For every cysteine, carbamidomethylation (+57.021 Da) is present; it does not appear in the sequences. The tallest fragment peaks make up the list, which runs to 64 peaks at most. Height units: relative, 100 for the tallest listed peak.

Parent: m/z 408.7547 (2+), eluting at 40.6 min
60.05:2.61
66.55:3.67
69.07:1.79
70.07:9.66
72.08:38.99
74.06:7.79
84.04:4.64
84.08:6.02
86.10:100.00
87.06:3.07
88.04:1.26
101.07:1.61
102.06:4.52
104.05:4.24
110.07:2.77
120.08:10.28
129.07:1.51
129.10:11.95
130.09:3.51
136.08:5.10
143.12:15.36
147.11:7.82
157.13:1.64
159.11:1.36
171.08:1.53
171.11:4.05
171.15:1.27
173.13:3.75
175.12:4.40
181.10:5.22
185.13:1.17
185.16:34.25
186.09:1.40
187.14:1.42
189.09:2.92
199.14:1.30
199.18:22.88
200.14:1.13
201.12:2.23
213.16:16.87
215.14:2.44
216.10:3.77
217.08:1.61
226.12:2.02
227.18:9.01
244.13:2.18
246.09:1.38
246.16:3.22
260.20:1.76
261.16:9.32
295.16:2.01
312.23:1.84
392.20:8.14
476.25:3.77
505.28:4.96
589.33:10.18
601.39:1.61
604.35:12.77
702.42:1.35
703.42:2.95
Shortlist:
1) IVVLMNK (prob. 99%)
Mods: none | Molecular formula: C37H69N9O9S | Calculated monoisotopic mass: 815.4939 Da | Error: +1.2 ppm | Matched intensity: 62% | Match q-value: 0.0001 | Organism: Giardia intestinalis | Measured neutral mass: 815.495 Da
Explained peaks: imm L/I at 86.10, imm V at 72.08, a2+ at 185.16, b2+ at 213.16, y5+ at 604.35, y1-H2O+ at 129.10, y2+ at 261.16, y3+ at 392.20, y1+ at 147.11, imm K-NH3 at 84.08, y4+ at 505.28, imm M at 104.05, y1-NH3+ at 130.09, imm N at 87.06, y6+ at 703.42, y2-NH3+ at 244.13, b3+ at 312.23, int MN at 246.09, int VV at 199.14, int VV-CO at 171.15

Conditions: Origin (species): Giardia lamblia ATCC 50803. Sample details: material: trophozoite cells; medium: TYI-S-33; strain: WB-C6; genotype: parental, metronidazole sensitive. Enzyme used for proteolysis: trypsin. Run on Q Exactive Plus, fragmented with HCD.